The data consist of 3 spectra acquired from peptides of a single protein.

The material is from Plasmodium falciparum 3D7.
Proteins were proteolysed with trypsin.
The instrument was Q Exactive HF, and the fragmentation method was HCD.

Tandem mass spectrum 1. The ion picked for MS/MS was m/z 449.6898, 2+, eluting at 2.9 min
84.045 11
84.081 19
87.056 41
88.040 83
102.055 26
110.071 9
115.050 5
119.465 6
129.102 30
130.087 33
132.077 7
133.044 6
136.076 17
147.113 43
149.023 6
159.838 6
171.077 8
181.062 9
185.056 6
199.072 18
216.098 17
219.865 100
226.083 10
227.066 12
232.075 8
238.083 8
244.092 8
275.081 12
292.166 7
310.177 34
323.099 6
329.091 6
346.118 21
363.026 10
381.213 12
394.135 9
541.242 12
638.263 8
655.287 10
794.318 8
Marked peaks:
ion	m/z
immonium E-18	84.045
immonium K-17	84.081
a1	87.056
immonium E	102.055
y1-18	129.102
y1-17	130.087
immonium C(cam)	133.044
immonium Y	136.076
y1	147.113
a2	216.098
b2-18	226.083
b2-17	227.066
b2	244.092
y2-18	292.166
y2	310.177
int(NC[+57.0215]A)	346.118
y3	381.213
y4	541.242
y5-17	638.263
y5	655.287
Best hit: NENC[+57.0215]AYK (prob. 0.99)

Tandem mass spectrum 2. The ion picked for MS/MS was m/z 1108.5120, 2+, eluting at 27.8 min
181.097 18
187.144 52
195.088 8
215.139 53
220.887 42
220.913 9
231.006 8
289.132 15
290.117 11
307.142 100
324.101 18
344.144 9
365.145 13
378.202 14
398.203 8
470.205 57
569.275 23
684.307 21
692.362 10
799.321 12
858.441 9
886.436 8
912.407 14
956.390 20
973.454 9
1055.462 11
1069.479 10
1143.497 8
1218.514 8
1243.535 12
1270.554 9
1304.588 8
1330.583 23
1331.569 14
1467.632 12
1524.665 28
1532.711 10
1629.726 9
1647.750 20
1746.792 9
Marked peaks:
ion	m/z
a2	187.144
int(GH)	195.088
b2	215.139
y2-18	289.132
y2-17	290.117
y2	307.142
int(YC[+57.0215])	324.101
int(LDD)	344.144
int(YSN)	365.145
b3	378.202
y3	470.205
y4	569.275
y5	684.307
b6	692.362
y6	799.321
a8	858.441
b8	886.436
y7	912.407
b9	973.454
y10	1243.535
b12	1304.588
y11	1330.583
y12	1467.632
y13	1524.665
b14	1532.711
b15-18	1629.726
b15	1647.750
b16	1746.792
Best hit: TLYSNIGHSTTELDDVYC[+57.0215]K (prob. 0.99)

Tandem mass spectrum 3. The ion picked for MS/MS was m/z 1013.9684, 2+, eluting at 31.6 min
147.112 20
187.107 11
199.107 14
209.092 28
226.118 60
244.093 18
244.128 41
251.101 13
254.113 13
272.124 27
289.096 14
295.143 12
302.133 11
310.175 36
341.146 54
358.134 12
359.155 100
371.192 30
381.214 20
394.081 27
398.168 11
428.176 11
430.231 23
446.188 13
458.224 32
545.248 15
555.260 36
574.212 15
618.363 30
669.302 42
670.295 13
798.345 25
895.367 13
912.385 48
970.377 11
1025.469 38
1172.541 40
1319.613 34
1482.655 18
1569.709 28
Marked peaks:
ion	m/z
y1	147.112
int(VS)	187.107
b2-18	226.118
int(NE)	244.093
b2	244.128
int(SY)	251.101
int(NC[+71.0371])	289.096
int(FF)	295.143
int(DVS)	302.133
y2	310.175
b3-18	341.146
int(NEN)	358.134
b3	359.155
y3	381.214
int(SYF)	398.168
a4	430.231
b4	458.224
y4	555.260
y5	669.302
y6	798.345
y7-17	895.367
y7	912.385
y8	1025.469
y9	1172.541
y10	1319.613
y11	1482.655
y12	1569.709
Best hit: DKDVSYFFLNENC[+71.0371]AYK (prob. 0.90)

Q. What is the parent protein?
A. Serine/threonine protein kinase VPS15, putative (PF3D7_0823000, Q8IB64).

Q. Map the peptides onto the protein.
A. TLYSNIGHSTTELDDVYCK (4-22), DKDVSYFFLNENCAYK (222-237), NENCAYK (231-237).

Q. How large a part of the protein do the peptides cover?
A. 3% (35 of 1332 residues).